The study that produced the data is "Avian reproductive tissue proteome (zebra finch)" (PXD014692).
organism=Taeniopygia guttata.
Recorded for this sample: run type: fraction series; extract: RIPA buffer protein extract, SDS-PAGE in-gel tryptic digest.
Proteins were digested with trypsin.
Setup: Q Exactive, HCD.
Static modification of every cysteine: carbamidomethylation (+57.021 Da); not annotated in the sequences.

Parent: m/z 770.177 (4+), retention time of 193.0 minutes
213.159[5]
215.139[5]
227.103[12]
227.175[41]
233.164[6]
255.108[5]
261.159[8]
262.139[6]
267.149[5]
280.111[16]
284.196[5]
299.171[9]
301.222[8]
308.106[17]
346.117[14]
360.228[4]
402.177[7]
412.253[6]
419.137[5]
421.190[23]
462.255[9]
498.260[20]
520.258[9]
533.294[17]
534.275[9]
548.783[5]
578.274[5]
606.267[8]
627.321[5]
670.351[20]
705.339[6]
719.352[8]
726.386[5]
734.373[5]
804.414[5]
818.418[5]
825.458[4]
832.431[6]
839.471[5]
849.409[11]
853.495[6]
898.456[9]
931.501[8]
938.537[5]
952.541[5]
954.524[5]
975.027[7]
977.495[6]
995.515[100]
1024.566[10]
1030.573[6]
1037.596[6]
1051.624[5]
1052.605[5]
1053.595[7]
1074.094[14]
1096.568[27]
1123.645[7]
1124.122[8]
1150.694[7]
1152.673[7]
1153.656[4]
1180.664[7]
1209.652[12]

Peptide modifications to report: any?
Nope.

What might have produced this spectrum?
LLGQCFLVVVATRNPSLLTPEVHASLDK (99%)

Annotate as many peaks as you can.
ion	m/z
y(2)	262.139
y(4)	462.255
y(5)	533.294
y(5)^2+	267.149
y(6)	670.351
y(8)	898.456
y(9)	995.515
y(9)^2+	498.260
y(10)	1096.568
y(10)^2+	548.783
y(11)	1209.652
y(18)^2+	975.027
y(19)^2+	1024.566
y(20)^2+	1074.094
b(2)	227.175
b(3)	284.196
b(4)	412.253
b(6)	719.352
b(7)	832.431
b(8)	931.501
b(9)	1030.573
y(9)-18	977.495
LV internal	213.159
LT internal	215.139
PE internal	227.103
FL-28 internal	233.164
FL internal	261.159
CF-28 internal	280.111
LGQ internal	299.171
CF internal	308.106
GQC internal	346.117
FLV internal	360.228
CFL internal	421.190
CFLV internal	520.258

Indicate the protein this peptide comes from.
Putative hemoglobin alpha (B5G3P8), residues 101 to 128; number of other genes with the same peptide: 1.